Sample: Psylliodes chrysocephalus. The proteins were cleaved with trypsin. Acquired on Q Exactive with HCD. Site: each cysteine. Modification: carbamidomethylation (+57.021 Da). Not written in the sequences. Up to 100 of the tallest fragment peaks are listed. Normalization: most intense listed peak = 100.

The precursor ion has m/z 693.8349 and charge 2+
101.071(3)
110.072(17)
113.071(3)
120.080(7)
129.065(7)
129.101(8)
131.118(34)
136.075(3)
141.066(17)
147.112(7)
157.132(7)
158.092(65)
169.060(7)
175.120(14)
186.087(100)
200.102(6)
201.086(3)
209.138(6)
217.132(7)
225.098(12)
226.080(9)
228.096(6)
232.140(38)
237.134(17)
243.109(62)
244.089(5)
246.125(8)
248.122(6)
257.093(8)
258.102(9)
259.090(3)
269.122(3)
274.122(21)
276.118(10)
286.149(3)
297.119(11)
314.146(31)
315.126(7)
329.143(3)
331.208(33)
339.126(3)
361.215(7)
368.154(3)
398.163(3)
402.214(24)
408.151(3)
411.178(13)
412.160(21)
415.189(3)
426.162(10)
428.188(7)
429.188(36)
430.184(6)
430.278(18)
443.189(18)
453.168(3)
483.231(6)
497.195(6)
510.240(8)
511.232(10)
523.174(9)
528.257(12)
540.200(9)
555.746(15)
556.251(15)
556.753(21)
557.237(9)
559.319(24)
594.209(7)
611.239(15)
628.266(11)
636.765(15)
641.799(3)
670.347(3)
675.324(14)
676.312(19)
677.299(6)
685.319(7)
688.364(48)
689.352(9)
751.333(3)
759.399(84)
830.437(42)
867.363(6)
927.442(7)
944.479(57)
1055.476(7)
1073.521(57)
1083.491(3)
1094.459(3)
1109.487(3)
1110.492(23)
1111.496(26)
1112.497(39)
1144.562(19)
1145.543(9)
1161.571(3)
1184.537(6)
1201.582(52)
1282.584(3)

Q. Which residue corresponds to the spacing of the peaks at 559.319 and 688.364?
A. The residue matching the gap of 129.045 is glutamate (E), residue mass 129.043.

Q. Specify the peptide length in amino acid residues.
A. Its length is 14 residues.

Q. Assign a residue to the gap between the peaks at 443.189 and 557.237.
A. Spacing 114.048 -> asparagine (N), residue mass 114.043.

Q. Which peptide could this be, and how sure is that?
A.
* NAGAENAAEEVVGR (firm)

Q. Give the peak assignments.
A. 175.120 y(1), 232.140 y(2), 331.208 y(3), 430.278 y(4), 559.319 y(5), 688.364 y(6), 759.399 y(7), 830.437 y(8), 944.479 y(9), 1073.521 y(10), 1144.562 y(11), 1201.582 y(12), 186.087 b(2), 243.109 b(3), 314.146 b(4), 443.189 b(5), 557.237 b(6), 628.266 b(7), 670.347 y(6)-H2O, 528.257 y(10)-H2O^2, 169.060 b(2)-NH3, 225.098 b(3)-H2O, 226.080 b(3)-NH3, 297.119 b(4)-NH3, 426.162 b(5)-NH3, 540.200 b(6)-NH3, 611.239 b(7)-NH3, 158.092 a(2), 286.149 a(4), 685.319 prec-NH3^2, 101.071 internal AG-CO, 129.065 internal AG, 200.102 internal AGA, 201.086 internal AE, 259.090 internal EE, 329.143 internal AGAE

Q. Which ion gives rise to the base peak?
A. m/z 186.087 is identified as b(2), representing the first 2 residues (NA), charge 1+.

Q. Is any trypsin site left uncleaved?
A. None were missed.